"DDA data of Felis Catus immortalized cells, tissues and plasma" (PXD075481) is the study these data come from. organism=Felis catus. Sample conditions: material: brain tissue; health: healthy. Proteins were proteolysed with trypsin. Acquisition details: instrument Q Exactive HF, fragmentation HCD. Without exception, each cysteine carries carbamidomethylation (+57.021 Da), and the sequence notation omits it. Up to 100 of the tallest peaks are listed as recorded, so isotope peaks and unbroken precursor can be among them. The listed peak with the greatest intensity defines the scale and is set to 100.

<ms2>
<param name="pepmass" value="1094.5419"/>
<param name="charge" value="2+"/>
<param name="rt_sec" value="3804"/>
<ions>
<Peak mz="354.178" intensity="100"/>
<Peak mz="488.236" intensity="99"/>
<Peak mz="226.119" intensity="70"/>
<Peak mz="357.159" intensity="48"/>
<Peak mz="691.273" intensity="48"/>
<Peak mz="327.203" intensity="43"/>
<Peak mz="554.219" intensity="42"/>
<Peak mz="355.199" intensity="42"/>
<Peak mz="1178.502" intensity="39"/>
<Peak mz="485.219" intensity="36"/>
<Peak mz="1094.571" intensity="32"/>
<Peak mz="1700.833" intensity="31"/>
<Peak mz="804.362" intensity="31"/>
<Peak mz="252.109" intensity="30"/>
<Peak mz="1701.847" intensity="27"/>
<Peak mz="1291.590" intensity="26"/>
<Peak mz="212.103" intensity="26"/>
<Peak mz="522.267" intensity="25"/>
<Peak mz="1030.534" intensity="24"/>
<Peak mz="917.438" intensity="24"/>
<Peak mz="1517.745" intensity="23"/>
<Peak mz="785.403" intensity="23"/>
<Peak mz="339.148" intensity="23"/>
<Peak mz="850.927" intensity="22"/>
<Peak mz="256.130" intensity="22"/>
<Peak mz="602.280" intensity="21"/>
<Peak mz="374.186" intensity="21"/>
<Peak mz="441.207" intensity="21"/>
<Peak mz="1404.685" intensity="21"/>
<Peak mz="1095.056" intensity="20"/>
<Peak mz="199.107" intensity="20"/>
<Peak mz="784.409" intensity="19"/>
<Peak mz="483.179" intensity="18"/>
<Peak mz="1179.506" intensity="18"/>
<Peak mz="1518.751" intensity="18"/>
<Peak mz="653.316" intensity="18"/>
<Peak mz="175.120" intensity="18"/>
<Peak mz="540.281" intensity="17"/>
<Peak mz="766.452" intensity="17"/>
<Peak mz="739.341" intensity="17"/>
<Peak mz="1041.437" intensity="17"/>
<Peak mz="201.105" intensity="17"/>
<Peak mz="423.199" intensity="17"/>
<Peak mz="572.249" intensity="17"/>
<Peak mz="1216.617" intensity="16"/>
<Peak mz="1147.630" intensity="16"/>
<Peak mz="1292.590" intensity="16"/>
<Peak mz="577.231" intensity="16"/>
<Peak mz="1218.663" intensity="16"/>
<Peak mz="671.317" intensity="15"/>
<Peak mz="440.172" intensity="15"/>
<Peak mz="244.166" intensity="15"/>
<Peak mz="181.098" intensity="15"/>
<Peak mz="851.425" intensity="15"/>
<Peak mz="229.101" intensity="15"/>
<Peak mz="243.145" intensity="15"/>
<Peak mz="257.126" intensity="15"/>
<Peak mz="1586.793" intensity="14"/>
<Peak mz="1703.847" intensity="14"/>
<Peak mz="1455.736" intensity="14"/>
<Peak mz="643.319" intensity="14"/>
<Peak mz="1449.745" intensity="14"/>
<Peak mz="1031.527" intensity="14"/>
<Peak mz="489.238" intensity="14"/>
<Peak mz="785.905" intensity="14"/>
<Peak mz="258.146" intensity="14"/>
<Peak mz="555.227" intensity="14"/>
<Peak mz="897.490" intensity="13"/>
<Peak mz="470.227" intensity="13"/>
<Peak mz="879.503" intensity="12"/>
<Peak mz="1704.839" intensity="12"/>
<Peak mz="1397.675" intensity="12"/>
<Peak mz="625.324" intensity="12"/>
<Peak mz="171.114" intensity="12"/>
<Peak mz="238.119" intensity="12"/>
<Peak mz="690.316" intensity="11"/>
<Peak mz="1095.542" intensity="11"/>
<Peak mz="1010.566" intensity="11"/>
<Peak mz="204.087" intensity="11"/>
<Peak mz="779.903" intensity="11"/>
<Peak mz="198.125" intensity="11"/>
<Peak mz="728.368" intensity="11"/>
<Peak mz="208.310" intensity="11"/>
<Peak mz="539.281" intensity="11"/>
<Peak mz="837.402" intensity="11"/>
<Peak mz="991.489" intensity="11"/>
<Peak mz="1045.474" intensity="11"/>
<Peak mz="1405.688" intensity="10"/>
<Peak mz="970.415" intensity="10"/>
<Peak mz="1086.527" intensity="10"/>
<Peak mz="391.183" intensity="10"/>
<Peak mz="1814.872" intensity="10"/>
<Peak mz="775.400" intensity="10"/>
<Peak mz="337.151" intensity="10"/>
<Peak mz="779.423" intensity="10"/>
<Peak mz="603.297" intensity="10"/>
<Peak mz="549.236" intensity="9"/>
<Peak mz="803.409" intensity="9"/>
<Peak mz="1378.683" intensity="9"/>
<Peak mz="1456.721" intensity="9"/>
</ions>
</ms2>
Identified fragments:
y4+ 391.183
y5+ 488.236
y6+ 602.280
y7+ 739.341
y9+ 970.415
y10+ 1041.437
y11+ 1178.502
y12+ 1291.590
y13+ 1404.685
y14+ 1517.745
y16+ 1703.847
b2+ 229.101
b3+ 357.159
b4+ 485.219
b5+ 572.249
b6+ 671.317
b7+ 784.409
b8+ 897.490
b9+ 1010.566
b10+ 1147.630
b11+ 1218.663
b12+ 1378.683
b13+ 1449.745
b14+ 1586.793
b15+ 1700.833
b15++ 850.927
y5-H2O+ 470.227
y17-NH3+ 1814.872
b3-H2O+ 339.148
b6-H2O+ 653.316
b14-NH3++ 785.403
a2+ 201.105
a6+ 643.319
int. PTG-H2O 238.119
int. PTG 256.130
int. TGV 258.146
int. PQQ 354.178
int. PTGV 355.199
int. HACA 440.172
int. PQQS 441.207
int. CAHN 483.179
int. PQQSV 540.281
y5+ 13C 489.238
b14-NH3++ 13C 785.905
b15++ 13C 851.425
y11+ 13C 1179.506
y12+ 13C 1292.590
y13+ 13C 1405.688
y14+ 13C 1518.751
b15+ 13C 1701.847
y16+ 13C 1704.839
Peptide candidates:
1. MPQQSVLLLHACAHNPTGVD [99%]
Formula: C93H150N28O29S2
Calculated monoisotopic mass: 2187.0565 Da
Bonds covered: 15 of 19
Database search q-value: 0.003
Cleavage: one end was not made by the enzyme